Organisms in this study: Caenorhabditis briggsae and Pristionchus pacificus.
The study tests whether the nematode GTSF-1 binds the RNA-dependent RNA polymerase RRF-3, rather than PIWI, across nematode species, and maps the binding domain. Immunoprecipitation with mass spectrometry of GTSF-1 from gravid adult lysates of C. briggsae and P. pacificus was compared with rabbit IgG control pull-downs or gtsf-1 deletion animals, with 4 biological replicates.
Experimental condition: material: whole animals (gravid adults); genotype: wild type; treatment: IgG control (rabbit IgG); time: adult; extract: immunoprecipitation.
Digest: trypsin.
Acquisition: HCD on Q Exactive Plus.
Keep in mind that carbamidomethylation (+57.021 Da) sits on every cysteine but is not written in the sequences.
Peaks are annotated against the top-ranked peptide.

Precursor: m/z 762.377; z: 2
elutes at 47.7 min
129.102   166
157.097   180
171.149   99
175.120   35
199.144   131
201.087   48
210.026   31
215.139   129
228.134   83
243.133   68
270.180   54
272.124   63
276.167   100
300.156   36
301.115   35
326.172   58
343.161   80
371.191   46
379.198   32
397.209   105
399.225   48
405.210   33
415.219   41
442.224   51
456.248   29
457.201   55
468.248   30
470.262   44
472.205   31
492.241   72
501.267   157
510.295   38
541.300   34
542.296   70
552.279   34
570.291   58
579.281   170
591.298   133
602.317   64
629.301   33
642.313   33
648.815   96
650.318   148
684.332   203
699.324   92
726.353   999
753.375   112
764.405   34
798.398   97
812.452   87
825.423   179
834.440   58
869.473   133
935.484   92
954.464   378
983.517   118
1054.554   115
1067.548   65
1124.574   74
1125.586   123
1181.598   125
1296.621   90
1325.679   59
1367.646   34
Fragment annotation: 175.120 (y1), 276.167 (y2), 405.210 (y3), 492.241 (y4), 629.301 (y5), 726.353 (y6), 825.423 (y7), 954.464 (y8), 1067.548 (y9), 1124.574 (y10), 1181.598 (y11), 591.298 (y11 2+), 1296.621 (y12), 648.815 (y12 2+), 1367.646 (y13), 684.332 (y13 2+), 157.097 (b2), 228.134 (b3), 343.161 (b4), 457.201 (b6), 570.291 (b7), 699.324 (b8), 798.398 (b9), 552.279 (b7-H2O), 129.102 (a2), 542.296 (a7), 753.375 (p-H2O 2+), 215.139 (internal IE-CO), 243.133 (internal IE), 300.156 (internal GIE), 301.115 (internal ADGG), 326.172 (internal EVP)
Potential peptides:
#1 GVADGGIEVPHSETR: firm, 99%
Mods: none | Formula: C63H102N20O24 | Backbone bonds with an ion: 13 of 14 | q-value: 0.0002 | From protein: Large ribosomal subunit protein uL18 (WBGene00112017, A0A454XMG8) | Location: 164-178 | Protein's organism: Pristionchus pacificus | Neutral mass: 1522.739 Da | Order not shown by the fragments: G1-V2
Probable co-eluting peptide: VVAEAANGPITPAADK/2 at m/z 762.41, with 199.144 (b2), 270.180 (b3), 399.225 (b4), 470.262 (b5), 501.267 (y5), 541.300 (b6), 602.317 (y6), 812.452 (y8), 869.473 (y9), 983.517 (y10), 1054.554 (y11), 1125.586 (y12), 1325.679 (y14)